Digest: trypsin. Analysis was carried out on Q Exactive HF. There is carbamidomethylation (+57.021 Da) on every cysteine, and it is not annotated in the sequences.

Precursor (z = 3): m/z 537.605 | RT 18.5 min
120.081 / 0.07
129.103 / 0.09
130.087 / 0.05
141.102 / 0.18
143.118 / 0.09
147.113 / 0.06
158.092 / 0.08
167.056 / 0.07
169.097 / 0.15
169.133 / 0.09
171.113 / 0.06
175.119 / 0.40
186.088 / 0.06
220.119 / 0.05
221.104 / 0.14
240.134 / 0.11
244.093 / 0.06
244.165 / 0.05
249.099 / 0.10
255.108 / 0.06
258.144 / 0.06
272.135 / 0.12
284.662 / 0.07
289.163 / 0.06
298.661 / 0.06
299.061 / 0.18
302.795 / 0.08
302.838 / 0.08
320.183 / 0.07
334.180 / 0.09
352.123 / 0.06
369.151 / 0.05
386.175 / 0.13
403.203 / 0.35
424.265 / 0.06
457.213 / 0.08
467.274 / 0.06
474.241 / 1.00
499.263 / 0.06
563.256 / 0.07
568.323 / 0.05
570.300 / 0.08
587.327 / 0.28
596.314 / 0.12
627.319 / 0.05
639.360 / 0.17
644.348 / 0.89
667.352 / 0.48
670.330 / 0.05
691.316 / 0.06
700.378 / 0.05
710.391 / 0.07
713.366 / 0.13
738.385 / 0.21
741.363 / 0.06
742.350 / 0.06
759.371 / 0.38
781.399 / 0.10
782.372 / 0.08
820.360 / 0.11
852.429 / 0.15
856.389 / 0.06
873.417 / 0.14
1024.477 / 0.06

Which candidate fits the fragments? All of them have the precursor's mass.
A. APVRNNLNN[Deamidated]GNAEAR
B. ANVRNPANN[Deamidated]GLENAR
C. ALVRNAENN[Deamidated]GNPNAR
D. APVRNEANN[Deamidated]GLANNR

D.

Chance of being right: 99%
Fragment assignments: 141.102 [a2], 143.118 [internal GL-CO], 158.092 [y1-NH3], 169.097 [b2], 171.113 [internal GL], 175.119 [y1], 186.088 [internal AN], 244.093 [internal NE], 272.135 [y2-NH3], 289.163 [y2], 334.180 [b6++], 386.175 [y3-NH3], 403.203 [y3], 424.265 [b4], 457.213 [y4-NH3], 467.274 [internal PVRN], 474.241 [y4], 499.263 [internal VRNE], 570.300 [y5-NH3], 587.327 [y5], 596.314 [internal PVRNE], 627.319 [y6-NH3], 639.360 [a6], 644.348 [y6], 667.352 [b6], 710.391 [a7], 738.385 [b7], 742.350 [y7-NH3], 759.371 [y7], 852.429 [b8], 856.389 [y8-NH3], 873.417 [y8], 1024.477 [b10]